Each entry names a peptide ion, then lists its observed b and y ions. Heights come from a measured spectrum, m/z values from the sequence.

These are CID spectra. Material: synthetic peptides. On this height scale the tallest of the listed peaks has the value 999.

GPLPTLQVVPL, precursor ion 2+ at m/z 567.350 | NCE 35
229.155 434 y2
268.166 10 b3
328.223 50 y3
365.218 4 b4
427.292 7 y4
466.266 51 b5
555.350 86 y5
579.350 52 b6
668.434 27 y6
707.409 12 b7
769.482 6 y7
806.477 83 b8
866.535 45 y8
905.545 999 b9
979.619 1 y9
1002.598 2 b10

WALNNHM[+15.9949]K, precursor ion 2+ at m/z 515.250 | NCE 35
147.113 5 y1
258.124 526 b2
273.129 4 y4++
294.148 256 y2
330.150 12 y5++
371.208 149 b3
386.692 462 y6++
422.211 324 y7++
431.207 109 y3
442.198 45 b7++
485.251 72 b4
545.250 124 y4
599.294 50 b5
659.293 519 y5
736.353 268 b6
772.377 999 y6
843.414 226 y7
883.388 121 b7

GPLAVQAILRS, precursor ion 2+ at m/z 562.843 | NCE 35
262.151 32 y2
268.166 13 b3
280.182 1 y5++
339.203 28 b4
344.211 14 y6++
375.235 43 y3
429.264 3 y8++
438.271 57 b5
485.806 6 y9++
488.319 44 y4
510.322 999 b10++
534.332 254 y10++
559.356 3 y5
566.330 1 b6
637.367 21 b7
687.415 101 y6
750.451 38 b8
786.483 73 y7
857.520 40 y8
863.535 48 b9
970.604 8 y9
1019.636 2 b10

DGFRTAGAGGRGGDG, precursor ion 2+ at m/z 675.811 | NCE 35
191.066 1 y2
248.088 1 y3
288.130 1 y7++
305.109 2 y4
320.124 10 b3
352.160 1 y9++
353.169 1 b7++
417.199 1 b9++
438.202 1 y11++
445.709 1 b10++
461.210 2 y5
476.225 9 b4
516.253 7 y12++
518.232 3 y6
523.760 17 b11++
552.271 4 b12++
575.253 9 y7
577.273 4 b5
580.781 185 b13++
589.787 19 y13++
618.297 999 y14++
638.295 367 b14++
646.290 8 y8
648.310 8 b6
703.312 19 y9
705.331 4 b7
774.349 16 y10
776.369 10 b8
833.390 4 b9
875.397 30 y11
890.411 6 b10
1031.498 7 y12
1046.513 1 b11

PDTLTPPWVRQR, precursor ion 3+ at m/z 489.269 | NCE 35
152.092 4 y2++
175.119 10 y1
213.087 125 b2
230.143 5 y3++
279.677 3 y4++
303.178 4 y2
314.135 82 b3
421.243 9 y6++
427.219 53 b4
459.279 17 y3
469.770 459 y7++
520.293 487 y8++
528.266 31 b5
558.347 2 y4
576.835 169 y9++
625.319 5 b6
627.359 999 y10++
646.343 7 b11++
684.873 419 y11++
722.372 1 b7
744.426 1 y5
841.479 2 y6
1007.520 1 b9

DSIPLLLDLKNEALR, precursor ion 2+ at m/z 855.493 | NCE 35
288.203 6 y2
316.150 4 b3
359.240 17 y3
413.203 8 b4
422.256 3 y7++
488.283 15 y4
526.287 10 b5
536.311 11 y9++
592.854 41 y10++
602.326 90 y5
639.371 27 b6
649.396 6 y11++
676.377 4 b12++
697.922 999 y12++
711.896 5 b13++
730.421 72 y6
752.455 27 b7
754.464 31 y13++
768.438 4 b14++
797.980 185 y14++
843.505 127 y7
867.482 9 b8
958.532 168 y8
980.566 24 b9
1071.616 181 y9
1108.661 8 b10
1184.700 68 y10
1222.704 8 b11
1297.784 21 y11
1351.747 16 b12
1394.837 152 y12
1422.784 5 b13
1507.921 1 y13
1535.868 11 b14

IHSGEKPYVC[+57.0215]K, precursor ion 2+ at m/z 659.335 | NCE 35
251.150 466 b2
262.627 14 b5++
307.143 155 y2
333.668 9 y5++
338.182 92 b3
375.201 23 b7++
395.204 19 b4
406.212 69 y3
506.267 56 b9++
524.246 70 b5
534.263 118 y9++
569.275 143 y4
602.793 762 y10++
652.341 366 b6
666.328 130 y5
749.394 9 b7
794.423 139 y6
912.457 240 b8
923.466 20 y7
980.487 296 y8
1011.526 257 b9
1067.519 999 y9
1171.556 36 b10

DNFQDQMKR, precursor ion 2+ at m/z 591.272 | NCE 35
175.119 64 y1
230.077 190 b2
281.660 5 y4++
303.214 74 y2
339.174 6 y5++
377.146 115 b3
403.203 38 y6++
434.254 131 y3
476.737 667 y7++
504.216 5 b8++
505.204 53 b4
533.759 999 y8++
562.313 536 y4
620.231 122 b5
677.340 537 y5
748.290 32 b6
805.398 480 y6
879.330 60 b7
952.467 144 y7
1007.425 14 b8
1066.510 1 y8